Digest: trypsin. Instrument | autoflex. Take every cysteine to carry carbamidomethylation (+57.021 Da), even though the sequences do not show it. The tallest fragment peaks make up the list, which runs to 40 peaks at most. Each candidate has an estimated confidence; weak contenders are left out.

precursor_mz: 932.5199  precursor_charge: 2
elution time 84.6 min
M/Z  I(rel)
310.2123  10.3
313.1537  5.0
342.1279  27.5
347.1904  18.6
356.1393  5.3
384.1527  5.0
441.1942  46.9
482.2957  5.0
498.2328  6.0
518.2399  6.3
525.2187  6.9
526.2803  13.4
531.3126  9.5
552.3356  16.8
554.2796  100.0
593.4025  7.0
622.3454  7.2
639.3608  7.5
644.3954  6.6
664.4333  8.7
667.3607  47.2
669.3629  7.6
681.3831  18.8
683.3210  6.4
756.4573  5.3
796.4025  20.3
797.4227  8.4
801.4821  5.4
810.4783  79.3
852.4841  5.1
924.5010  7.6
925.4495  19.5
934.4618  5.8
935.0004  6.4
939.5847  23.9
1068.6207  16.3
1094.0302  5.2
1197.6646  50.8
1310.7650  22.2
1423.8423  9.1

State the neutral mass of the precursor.
1863.025 Da, i.e. (m/z − 1.00728) × 2.

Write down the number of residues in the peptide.
It has 17 residues.

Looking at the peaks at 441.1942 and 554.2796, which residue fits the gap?
The two peaks differ by 113.0854; this matches leucine or isoleucine (L/I), residue mass 113.0841.

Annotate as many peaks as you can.
310.2123 int. PVL | 342.1279 b3 | 347.1904 y3 | 441.1942 b4 | 531.3126 y5 | 552.3356 int. PVLLE | 554.2796 b5 | 593.4025 int. PVVLAL | 644.3954 y6 | 667.3607 b6 | 681.3831 int. PVLLEE | 796.4025 b7 | 801.4821 y15-H2O++ | 810.4783 y15++ | 925.4495 b8 | 939.5847 y9 | 1068.6207 y10 | 1197.6646 y11 | 1310.7650 y12 | 1423.8423 y13

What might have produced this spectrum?
DEPVLLEEPVVLALAEK, almost certain, 99%

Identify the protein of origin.
Aldo-keto reductase family 1 member A1 (AKR1A1, P14550), residues 224 to 240.